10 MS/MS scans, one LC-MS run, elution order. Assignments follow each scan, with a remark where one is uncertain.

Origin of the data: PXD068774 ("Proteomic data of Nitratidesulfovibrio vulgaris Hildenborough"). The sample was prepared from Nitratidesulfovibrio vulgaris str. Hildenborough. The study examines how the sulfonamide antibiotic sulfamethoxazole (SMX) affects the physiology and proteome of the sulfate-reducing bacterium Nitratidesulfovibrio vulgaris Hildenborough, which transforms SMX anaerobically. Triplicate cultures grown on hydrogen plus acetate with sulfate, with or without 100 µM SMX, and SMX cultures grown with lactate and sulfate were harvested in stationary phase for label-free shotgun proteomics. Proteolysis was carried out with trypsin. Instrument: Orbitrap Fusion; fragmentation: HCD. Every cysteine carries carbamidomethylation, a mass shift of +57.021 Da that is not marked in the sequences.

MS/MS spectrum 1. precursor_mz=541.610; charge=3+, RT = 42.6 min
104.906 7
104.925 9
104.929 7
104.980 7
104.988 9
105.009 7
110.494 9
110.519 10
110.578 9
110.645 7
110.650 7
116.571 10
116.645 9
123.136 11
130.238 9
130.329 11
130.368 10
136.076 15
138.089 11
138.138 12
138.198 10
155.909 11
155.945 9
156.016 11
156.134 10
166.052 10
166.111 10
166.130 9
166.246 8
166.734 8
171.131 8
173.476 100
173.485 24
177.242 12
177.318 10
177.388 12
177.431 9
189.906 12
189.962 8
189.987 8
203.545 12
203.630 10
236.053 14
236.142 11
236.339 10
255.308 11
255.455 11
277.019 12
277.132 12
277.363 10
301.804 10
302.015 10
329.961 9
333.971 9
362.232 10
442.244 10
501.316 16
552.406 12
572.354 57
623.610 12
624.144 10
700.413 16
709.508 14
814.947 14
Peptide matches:
1. YTLNTQDSQALNVR (prob. 60%)
Identified fragments:
y4	501.316
y5	572.354
y6	700.413
Imm-Y	136.076

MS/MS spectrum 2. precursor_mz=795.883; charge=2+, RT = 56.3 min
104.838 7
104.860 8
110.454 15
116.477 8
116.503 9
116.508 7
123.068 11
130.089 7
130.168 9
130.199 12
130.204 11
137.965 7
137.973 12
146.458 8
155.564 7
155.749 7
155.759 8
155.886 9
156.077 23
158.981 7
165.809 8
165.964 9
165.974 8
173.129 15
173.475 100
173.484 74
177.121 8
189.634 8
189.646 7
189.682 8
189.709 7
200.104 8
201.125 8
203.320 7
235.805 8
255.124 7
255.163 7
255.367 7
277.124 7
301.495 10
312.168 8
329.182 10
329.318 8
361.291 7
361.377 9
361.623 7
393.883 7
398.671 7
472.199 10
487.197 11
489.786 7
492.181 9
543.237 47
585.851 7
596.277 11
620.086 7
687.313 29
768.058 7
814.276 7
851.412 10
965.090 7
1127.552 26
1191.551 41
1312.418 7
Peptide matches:
1. TVQAPENPFGDM[+15.9949]LR (prob. 90%)
Modified residues: oxidation on M12
Explained intensity: 18%
Residues whose order the peaks leave open: T1-V2, P5-N7, P8-R14
Identified fragments:
y7	851.412
y10	1191.551
y10^2+	596.277
b2	201.125
b3	329.182
y10-CH4SO	1127.552
y12-NH3^2+	687.313
a2	173.129

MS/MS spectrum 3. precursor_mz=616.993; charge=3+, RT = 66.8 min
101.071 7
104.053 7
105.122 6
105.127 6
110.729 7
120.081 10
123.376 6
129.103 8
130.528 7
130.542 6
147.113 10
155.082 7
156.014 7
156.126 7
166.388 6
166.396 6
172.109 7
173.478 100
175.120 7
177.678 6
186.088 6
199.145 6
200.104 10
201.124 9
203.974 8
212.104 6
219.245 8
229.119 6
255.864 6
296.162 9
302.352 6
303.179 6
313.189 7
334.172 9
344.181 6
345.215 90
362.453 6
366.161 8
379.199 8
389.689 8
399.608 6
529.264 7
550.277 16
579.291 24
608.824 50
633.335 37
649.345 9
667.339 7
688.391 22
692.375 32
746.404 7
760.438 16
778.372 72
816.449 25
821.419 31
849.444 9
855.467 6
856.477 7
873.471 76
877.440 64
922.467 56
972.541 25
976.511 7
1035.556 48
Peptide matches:
1. MPHVQGQVVGGATEIPTK (prob. 90%)
Modified residues: none
Explained intensity: 42%
Residues whose order the peaks leave open: M1-H3, V4-Q7, G11-A12, T13-I15, P16-T17
Identified fragments:
y1	147.113
y3	345.215
y6	688.391
y8	816.449
y9	873.471
y10	972.541
b3	366.161
b7	778.372
b7^2+	389.689
b8	877.440
b9	976.511
y1-H2O	129.103
y9-H2O	855.467
a8	849.444
int GGA	186.088
int TEI	344.181
Imm-Q	101.071
Imm-M	104.053
y9-H2O 13C	856.477
Further peaks fit a co-eluting peptide: QALTELFEQR/2 at m/z 617.82, with y1 175.120, b2 200.104, y2 303.179, b3 313.189, y4 579.291, y5 692.375, y6 821.419, y7 922.467, y8 1035.556

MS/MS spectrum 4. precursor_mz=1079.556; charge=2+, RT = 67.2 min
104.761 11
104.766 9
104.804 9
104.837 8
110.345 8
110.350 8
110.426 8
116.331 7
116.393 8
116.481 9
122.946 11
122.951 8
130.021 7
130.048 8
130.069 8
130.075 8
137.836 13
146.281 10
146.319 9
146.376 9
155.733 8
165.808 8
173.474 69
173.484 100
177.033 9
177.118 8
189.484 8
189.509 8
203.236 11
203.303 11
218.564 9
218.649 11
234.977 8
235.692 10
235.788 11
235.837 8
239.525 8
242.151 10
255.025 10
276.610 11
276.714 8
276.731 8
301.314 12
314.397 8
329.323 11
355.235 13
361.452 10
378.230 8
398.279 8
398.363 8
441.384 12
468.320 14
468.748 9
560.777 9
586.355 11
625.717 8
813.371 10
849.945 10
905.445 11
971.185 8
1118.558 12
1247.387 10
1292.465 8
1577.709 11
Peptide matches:
1. AAVILISDGEANVGM[+15.9949]DPVTAAK (prob. 90%)
Modified residues: oxidation on M15
Explained intensity: 11%
Residues whose order the peaks leave open: A1-V3, S7-A11, N12-V13, G14-D16, P17-K22
Identified fragments:
y6	586.355
y9	905.445
y11	1118.558
y16	1577.709
b3	242.151
b4	355.235
b5	468.320

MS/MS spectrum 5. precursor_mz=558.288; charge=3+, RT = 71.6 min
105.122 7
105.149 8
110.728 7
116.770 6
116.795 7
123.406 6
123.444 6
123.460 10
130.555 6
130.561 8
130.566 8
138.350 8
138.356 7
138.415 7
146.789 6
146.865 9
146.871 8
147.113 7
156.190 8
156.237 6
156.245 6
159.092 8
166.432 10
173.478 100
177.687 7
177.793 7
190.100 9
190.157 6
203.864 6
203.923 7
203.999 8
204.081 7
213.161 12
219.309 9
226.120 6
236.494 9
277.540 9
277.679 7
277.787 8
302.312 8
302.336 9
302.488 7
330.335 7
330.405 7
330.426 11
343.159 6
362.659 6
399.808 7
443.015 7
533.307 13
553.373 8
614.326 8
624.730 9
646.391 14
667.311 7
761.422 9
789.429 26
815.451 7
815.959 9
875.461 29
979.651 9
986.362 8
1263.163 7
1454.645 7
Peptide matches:
1. QGIEQELNDLETRK (prob. 90%)
Modified residues: none
Explained intensity: 14%
Residues whose order the peaks leave open: Q1-L7, E11-R13
Identified fragments:
y1	147.113
y4	533.307
y5	646.391
y6	761.422
y7	875.461
y10-H2O^2+	614.326
b6-H2O	667.311

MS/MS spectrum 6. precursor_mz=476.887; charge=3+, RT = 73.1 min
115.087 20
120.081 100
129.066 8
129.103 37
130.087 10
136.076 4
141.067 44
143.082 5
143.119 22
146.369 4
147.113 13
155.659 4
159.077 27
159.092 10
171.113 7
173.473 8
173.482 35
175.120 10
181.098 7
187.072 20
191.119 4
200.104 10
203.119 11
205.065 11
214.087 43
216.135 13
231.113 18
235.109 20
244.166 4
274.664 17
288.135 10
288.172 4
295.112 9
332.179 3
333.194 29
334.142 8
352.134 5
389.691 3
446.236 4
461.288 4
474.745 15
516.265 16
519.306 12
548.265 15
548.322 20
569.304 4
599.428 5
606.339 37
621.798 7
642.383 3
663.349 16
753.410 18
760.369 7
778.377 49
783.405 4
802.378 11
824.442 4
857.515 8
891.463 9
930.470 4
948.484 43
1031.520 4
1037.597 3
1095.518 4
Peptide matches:
1. ADFM[+15.9949]GLDDSKWK (prob. 99%)
Modified residues: oxidation on M4
Explained intensity: 59%
Residues whose order the peaks leave open: A1-D2
Identified fragments:
y1	147.113
y2	333.194
y3	461.288
y4	548.322
y4^2+	274.664
y5	663.349
y5^2+	332.179
y6	778.377
y6^2+	389.691
y7	891.463
y7^2+	446.236
y8	948.484
y8^2+	474.745
y9	1095.518
y9^2+	548.265
y10^2+	621.798
b2	187.072
b3	334.142
y1-H2O	129.103
y1-NH3	130.087
y6-H2O	760.369
y8-H2O	930.470
y9-CH4SO	1031.520
y9-CH4SO^2+	516.265
a2	159.077
int GL-CO	143.119
int GL	171.113
int M[+15.9949]G	205.065
int SK	216.135
int FM[+15.9949]	295.112
int FM[+15.9949]G	352.134
Imm-F	120.081
Imm-W	159.092

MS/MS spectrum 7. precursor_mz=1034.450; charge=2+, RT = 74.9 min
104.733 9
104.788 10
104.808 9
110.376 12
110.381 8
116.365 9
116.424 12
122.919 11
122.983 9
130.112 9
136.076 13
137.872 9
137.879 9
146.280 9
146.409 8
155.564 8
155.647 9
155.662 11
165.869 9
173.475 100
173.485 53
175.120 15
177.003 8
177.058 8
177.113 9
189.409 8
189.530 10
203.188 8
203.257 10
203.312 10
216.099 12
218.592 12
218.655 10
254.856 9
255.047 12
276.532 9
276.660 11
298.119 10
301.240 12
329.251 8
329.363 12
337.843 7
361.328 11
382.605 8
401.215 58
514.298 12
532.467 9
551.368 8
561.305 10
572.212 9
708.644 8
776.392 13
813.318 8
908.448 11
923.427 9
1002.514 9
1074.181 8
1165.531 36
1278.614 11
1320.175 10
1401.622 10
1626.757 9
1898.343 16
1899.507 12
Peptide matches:
1. NTYGTGCFMLM[+15.9949]NTGTEVR (prob. 80%)
2. NTYGTGCFM[+15.9949]LMNTGTEVR (prob. 10%)
The site of the modification is ambiguous.
Identified fragments (first sequence):
y1	175.120
y5	561.305
y7	776.392
y8	923.427
b2	216.099
Imm-Y	136.076

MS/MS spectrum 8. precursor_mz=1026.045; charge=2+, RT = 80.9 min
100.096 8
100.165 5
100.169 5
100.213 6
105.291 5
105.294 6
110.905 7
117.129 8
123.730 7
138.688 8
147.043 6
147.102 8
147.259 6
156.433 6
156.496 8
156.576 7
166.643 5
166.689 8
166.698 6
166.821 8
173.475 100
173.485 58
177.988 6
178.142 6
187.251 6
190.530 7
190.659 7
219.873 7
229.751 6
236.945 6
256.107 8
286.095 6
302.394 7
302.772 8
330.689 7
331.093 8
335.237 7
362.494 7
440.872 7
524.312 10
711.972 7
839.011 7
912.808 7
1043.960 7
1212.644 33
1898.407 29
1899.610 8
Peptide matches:
1. [-17.0265]-QVIVTDTVPLGDKLNACPK (prob. 60%)
Identified fragments:
y11	1212.644
b5	524.312

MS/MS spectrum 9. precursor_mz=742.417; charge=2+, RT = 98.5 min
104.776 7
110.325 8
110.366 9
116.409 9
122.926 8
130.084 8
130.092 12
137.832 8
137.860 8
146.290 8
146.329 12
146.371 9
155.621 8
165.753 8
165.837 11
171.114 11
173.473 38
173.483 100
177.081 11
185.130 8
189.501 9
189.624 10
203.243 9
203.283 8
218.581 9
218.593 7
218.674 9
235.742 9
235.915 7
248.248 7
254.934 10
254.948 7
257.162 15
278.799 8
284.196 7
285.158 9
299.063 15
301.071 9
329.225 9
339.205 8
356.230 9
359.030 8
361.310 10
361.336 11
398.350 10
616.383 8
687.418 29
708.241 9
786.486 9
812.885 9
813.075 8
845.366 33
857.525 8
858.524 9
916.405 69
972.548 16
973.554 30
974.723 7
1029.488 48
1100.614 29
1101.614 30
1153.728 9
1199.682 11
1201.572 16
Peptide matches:
1. GAGVVQDAVASIGALR (prob. 90%)
Modified residues: none
Explained intensity: 18%
Residues whose order the peaks leave open: G1-V4, S11-R16
Identified fragments:
y6	616.383
y7	687.418
y8	786.486
y9	857.525
y10	972.548
y11	1100.614
y12	1199.682
b4	285.158
a4	257.162
y11 13C	1101.614
Further peaks fit a co-eluting peptide: VALTALACAEYFR/2 at m/z 742.88, with b2 171.114, b3 284.196, y6 845.366, y7 916.405, y8 1029.488, y10 1201.572

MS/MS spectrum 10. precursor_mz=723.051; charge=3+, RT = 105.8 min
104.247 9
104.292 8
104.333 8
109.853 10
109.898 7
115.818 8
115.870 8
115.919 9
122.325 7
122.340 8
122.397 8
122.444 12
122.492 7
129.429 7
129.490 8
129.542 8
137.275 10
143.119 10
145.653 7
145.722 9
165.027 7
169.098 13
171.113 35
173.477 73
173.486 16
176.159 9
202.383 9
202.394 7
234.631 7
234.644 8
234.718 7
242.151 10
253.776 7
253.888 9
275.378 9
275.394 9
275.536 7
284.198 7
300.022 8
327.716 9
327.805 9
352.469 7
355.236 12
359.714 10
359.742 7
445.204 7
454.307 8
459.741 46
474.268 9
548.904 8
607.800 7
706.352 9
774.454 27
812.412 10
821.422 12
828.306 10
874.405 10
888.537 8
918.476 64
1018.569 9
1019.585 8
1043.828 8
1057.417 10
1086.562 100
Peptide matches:
1. AVLAVADDGVGLPAPFEALGER (prob. 90%)
Modified residues: none
Explained intensity: 38%
Residues whose order the peaks leave open: A1-V2, A6-G9, V10-L12, P13-A14, F16-A18, L19-R22
Identified fragments:
y4	474.268
y7	821.422
y8	918.476
y8^2+	459.741
y10	1086.562
b2	171.113
b3	284.198
b4	355.236
b5	454.307
b9	812.412
a2	143.119
int AVA	242.151